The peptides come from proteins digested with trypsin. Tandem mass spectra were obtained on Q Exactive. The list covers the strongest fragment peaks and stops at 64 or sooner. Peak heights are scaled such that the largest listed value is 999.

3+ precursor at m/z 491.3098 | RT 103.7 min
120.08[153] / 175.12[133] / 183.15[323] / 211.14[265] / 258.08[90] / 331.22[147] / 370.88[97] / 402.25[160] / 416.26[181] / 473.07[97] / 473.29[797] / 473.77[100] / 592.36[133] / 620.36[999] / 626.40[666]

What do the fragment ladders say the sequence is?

The 3+ precursor ion, m/z 491.3098, has neutral mass 1470.908 Da.

Starting from water plus a proton (19.018), the y series reads from the C-terminus:
y1 175.12: +156.10 = R
y3 416.26: +241.14 = perhaps L/I + Q (order unknown)
y5 626.40: +210.14 = perhaps L/I + P (order unknown)
The gap from the last y ion to the whole peptide (MH+) is 845.51, which corresponds to a stretch that the mass alone does not identify

Starting from a proton (1.007), the b series reads from the N-terminus:
b1 331.22: +330.21 = T with the terminal +229.16
b2 402.25: +71.03 = A
b3 473.29: +71.04 = A
b4 620.36: +147.07 = F

The complement of y 626.40 lies 226.16 from b 620.36: perhaps L/I + L/I

Result: (tmt)-TAAF{226.16}{210.14}{241.14}R, incomplete where a mass is shown.

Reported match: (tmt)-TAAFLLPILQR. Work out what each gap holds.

226.16: LL, 226.168 by calculation
210.14: PI, 210.137 by calculation
241.14: LQ, 241.143 by calculation
Total: 1470.913 Da calculated, 1470.908 Da from the precursor.

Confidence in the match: 0.99
Ion assignments: 175.12 (y1), 416.26 (y3), 626.40 (y5), 331.22 (b1), 402.25 (b2), 473.29 (b3), 620.36 (b4), 592.36 (a4), 183.15 (internal-LP-CO), 211.14 (internal-LP), 120.08 (immonium F)